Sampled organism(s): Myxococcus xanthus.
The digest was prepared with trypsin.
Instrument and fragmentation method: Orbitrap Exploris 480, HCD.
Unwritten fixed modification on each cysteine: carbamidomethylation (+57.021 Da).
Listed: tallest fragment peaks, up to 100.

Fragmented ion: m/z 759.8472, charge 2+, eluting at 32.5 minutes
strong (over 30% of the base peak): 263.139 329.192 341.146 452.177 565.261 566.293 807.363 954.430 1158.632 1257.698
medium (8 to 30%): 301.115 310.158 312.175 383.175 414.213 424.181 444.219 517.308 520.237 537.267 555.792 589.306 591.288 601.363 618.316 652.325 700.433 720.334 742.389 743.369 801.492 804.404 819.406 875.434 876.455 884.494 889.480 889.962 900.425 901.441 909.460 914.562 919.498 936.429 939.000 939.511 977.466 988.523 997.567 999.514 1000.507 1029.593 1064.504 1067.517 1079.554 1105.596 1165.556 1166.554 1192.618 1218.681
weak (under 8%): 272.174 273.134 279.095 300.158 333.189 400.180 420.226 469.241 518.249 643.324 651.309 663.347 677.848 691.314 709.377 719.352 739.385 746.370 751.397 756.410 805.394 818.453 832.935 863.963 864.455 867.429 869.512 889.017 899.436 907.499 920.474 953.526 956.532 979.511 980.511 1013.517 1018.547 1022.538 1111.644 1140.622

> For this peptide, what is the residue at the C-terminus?
Arginine, symbol R.

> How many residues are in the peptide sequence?
Residue count: 13.

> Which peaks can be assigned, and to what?
- y(2) +PR, 272.174
- y(3) +G, 329.192
- y(4) +D, 444.219
- y(5) +F, 591.288
- y(6) +E, 720.334
- y(7) +S, 807.363
- y(8) +F, 954.430
- y(9) +I, 1067.517
- b(4), 452.177
- b(5) +I, 565.261
- a(4), 424.181
- a(5), 537.267
- PDQ internal, 341.146

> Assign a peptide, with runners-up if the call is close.
[Gln->pyro-Glu]-QPDQIFSEFDGPR, almost certain, 99%
Looks chimeric with: VYVEDLTVVVLDR [z=2] - b(2) 263.139, y(5) 601.363, y(6) 700.433, y(8) 914.562, b(9) 1018.547, y(9) 1029.593, y(10) 1158.632, y(11) 1257.698